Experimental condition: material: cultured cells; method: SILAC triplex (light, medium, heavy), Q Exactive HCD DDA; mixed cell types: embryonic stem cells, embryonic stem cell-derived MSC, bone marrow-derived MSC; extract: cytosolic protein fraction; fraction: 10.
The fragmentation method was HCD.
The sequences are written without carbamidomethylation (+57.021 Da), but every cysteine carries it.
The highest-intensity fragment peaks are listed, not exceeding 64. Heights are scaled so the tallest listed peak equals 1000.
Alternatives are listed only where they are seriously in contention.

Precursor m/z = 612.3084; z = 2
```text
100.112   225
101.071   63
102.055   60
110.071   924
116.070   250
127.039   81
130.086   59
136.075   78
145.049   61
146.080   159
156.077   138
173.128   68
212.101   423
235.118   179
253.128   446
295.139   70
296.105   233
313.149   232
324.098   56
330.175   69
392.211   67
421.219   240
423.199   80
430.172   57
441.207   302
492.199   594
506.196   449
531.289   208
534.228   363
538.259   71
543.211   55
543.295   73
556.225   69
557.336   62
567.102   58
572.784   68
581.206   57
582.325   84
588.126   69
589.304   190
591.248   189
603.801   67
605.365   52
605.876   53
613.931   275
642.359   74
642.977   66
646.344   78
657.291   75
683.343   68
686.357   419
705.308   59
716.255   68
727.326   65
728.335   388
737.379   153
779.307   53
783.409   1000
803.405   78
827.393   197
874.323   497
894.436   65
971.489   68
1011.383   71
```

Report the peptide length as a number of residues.
Length: 12 residues.

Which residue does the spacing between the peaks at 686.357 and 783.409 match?
Measured gap 97.052 versus residue mass 97.053: a match to proline (P).

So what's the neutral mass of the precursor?
1222.602 Da, found by subtracting 1.00728 from the m/z and multiplying the difference by 2.

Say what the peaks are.
156.077 [y1]; 253.128 [y2]; 421.219 [y4]; 589.304 [y6]; 686.357 [y7]; 783.409 [y8]; 392.211 [y8^2+]; 212.101 [b2]; 313.149 [b3]; 441.207 [b4]; 538.259 [b5]; 803.405 [b8]; 971.489 [b10]; 235.118 [y2-H2O]; 894.436 [y9-NH3]; 295.139 [b3-H2O]; 423.199 [b4-H2O]; 603.801 [prec-NH3^2+]; 531.289 [internal PPPAPA]; 101.071 [immonium Q]; 110.071 [immonium H]

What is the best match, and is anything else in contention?
PNTQPPPAPAPH
Confidence: 99%

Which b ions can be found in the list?
b2, b3, b4, b5, b8 and b10.

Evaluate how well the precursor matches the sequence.
m/z (calc) = 612.3120; error = -5.9 ppm.

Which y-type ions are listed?
y1, y2, y4, y6, y7 and y8.